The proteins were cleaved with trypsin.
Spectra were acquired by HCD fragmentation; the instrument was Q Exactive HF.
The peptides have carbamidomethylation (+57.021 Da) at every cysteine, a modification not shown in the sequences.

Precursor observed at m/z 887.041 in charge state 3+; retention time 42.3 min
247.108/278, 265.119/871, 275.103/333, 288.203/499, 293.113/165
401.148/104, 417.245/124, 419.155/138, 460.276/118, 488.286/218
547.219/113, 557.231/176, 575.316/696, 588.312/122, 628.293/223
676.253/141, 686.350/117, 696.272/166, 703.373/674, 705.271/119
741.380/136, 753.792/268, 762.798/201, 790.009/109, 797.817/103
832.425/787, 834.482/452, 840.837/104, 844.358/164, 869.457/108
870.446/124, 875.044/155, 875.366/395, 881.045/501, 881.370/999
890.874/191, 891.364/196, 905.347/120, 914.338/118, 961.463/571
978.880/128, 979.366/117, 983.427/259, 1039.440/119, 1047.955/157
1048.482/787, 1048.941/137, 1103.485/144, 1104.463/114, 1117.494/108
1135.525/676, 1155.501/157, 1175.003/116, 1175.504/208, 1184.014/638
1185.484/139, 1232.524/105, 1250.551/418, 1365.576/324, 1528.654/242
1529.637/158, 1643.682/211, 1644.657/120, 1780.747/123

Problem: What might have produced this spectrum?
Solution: EYGSQEGKHDYDDSSEEQSAEIR, 0.99

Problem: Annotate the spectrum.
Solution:
  265.12 a2
  275.10 b2-H2O
  288.20 y2
  293.11 b2
  417.25 y3
  419.16 b4-H2O
  488.29 y4
  547.22 b5-H2O
  557.23 b10-H2O++
  575.32 y5
  676.25 b6-H2O
  686.35 y6-NH3
  696.27 b12-H2O++
  703.37 y6
  705.27 b12++
  753.79 b13-H2O++
  762.80 b13++
  832.43 y7
  840.84 b15-H2O++
  881.05 parent-H2O+++
  881.37 parent-NH3+++
  890.87 y15++
  905.35 b16-H2O++
  914.34 b16++
  961.46 y8
  978.88 b17++
  983.43 y17++
  1039.44 y18-NH3++
  1047.96 y18++
  1048.48 y9
  1117.49 y10-H2O
  1135.53 y10
  1155.50 y20++
  1175.00 y21-H2O++
  1175.50 y21-NH3++
  1184.01 y21++
  1232.52 y11-H2O
  1250.55 y11
  1365.58 y12
  1528.65 y13
  1643.68 y14
  1780.75 y15

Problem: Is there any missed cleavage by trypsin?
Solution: 1 (after K8).

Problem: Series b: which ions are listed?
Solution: b2, b12, b13, b16 and b17.

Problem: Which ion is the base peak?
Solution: The peak at m/z 881.370 belongs to parent-NH3+++, i.e. the whole peptide after loss of ammonia.